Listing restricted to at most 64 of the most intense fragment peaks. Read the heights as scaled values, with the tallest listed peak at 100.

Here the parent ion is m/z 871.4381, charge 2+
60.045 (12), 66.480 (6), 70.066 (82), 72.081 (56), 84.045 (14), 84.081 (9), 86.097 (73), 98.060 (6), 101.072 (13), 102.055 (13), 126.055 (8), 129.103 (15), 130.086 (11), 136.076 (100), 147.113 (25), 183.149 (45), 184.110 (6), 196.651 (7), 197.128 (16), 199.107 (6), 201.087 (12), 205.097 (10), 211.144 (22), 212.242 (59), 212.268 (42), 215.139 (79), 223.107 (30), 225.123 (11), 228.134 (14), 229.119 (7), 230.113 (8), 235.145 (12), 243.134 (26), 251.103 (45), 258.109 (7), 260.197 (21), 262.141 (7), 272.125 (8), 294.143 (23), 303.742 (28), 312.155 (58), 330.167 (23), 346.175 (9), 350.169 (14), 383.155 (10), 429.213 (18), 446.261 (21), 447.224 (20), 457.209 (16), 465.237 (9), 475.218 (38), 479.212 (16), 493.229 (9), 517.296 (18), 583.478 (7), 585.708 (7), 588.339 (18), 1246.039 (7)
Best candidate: EISYVQTEGFAAGELK - firm
Mods: none
Calculated mass: 1740.8570 Da
Error: +2.6 ppm
Matched intensity: 61%
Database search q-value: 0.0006
Precursor neutral mass: 1740.862 Da
Stretches of unproven order: E1-I2, V5-F10, G13-E14
Fragment matches: 147.113 y1, 260.197 y2, 446.261 y4, 517.296 y5, 588.339 y6, 243.134 b2, 330.167 b3, 493.229 b4, 129.103 y1-H2O, 130.086 y1-NH3, 225.123 b2-H2O, 312.155 b3-H2O, 475.218 b4-H2O, 102.055 a1, 215.139 a2, 465.237 a4, 205.097 internal GF, 223.107 internal SY-CO, 228.134 internal VQ, 230.113 internal QT, 251.103 internal SY, 258.109 internal AGE, 350.169 internal SYV, 60.045 imm S, 72.081 imm V, 84.045 imm E-H2O, 84.081 imm K-NH3, 86.097 imm L/I, 101.072 imm Q, 136.076 imm Y

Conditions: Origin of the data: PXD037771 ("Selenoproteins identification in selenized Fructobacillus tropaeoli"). The analysed material came from Fructobacillus tropaeoli. Sample conditions: strain: CRL 2034; material: cell-free extract; medium: MRSf; time: 24 h growth; extract: size-exclusion chromatography selenium peak fraction, trypsin digest. Digestion of the proteins employed trypsin. Instrument used: Q Exactive HF. Fragmentation used: HCD.